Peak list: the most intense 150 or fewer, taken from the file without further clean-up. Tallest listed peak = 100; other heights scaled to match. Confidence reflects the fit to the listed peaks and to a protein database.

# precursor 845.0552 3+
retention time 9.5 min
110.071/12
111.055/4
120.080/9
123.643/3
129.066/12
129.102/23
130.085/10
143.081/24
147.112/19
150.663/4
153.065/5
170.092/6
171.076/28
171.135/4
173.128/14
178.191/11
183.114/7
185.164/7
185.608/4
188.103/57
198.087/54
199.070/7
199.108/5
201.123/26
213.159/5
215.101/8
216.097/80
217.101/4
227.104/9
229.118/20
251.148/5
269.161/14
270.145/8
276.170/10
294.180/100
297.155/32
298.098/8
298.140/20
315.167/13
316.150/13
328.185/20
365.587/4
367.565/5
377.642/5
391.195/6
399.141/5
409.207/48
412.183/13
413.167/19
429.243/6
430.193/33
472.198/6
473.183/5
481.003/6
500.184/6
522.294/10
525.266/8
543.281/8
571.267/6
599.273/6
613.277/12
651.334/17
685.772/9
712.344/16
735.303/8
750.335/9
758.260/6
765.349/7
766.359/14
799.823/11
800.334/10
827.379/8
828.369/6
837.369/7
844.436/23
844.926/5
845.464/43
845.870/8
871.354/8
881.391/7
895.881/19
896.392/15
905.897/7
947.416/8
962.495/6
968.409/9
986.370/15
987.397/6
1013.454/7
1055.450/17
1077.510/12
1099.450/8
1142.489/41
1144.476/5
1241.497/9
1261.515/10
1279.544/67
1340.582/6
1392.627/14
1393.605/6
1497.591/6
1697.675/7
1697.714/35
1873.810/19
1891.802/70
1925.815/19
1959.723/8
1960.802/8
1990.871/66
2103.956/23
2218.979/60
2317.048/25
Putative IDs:
1. NTVDLVTTC(cam)HIHSSSDDEIDFK: confident, 99%
Molecular formula: C106H165N29O41S | Share of listed intensity explained: 67% | Cleavages seen: 19 of 21 | Order not fixed by the main ion series: N1-T2, T8-C9
Labelled peaks:
294.180  y2
216.097  b2
1891.802  y16
1279.544  y11
1990.871  y17
2218.979  y19
188.103  a2
198.087  b2-H2O
409.207  y3
1142.489  y10
430.193  b4
297.155  b3-H2O
201.123  internal TV
129.102  y1-H2O
2103.956  y18
328.185  internal VDL
298.140  b3-NH3
229.118  internal DL
147.112  y1
895.881  y15^2
413.167  b4-NH3
1873.810  y16-H2O
1055.450  y9
651.334  y5
173.128  internal TV-CO
1392.627  y12
766.359  y6
316.150  internal TVD
412.183  b4-H2O
315.167  b3
110.071  H immonium
276.170  y2-H2O
522.294  y4
130.085  y1-NH3
1261.515  y11-H2O
120.080  F immonium
968.409  y8
525.266  b5-H2O
215.101  internal VD
543.281  b5
298.098  internal C(cam)H
183.114  internal TV-H2O
185.164  internal LV-CO
765.349  y13^2
199.070  b2-NH3
881.391  y7
391.195  y3-H2O
571.267  b10^2
251.148  internal HI
399.141  internal TC(cam)H
213.159  internal LV
217.101  b2 isotope

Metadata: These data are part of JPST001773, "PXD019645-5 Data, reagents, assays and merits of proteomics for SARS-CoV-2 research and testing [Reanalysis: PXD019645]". Cell lysate digested and fractionated offline (about 48 fractions); fractions analysed by LC-MS/MS on an Orbitrap Fusion Lumos, processed with MaxQuant. The enzyme used for digestion was trypsin. Source instrument: Orbitrap Fusion Lumos.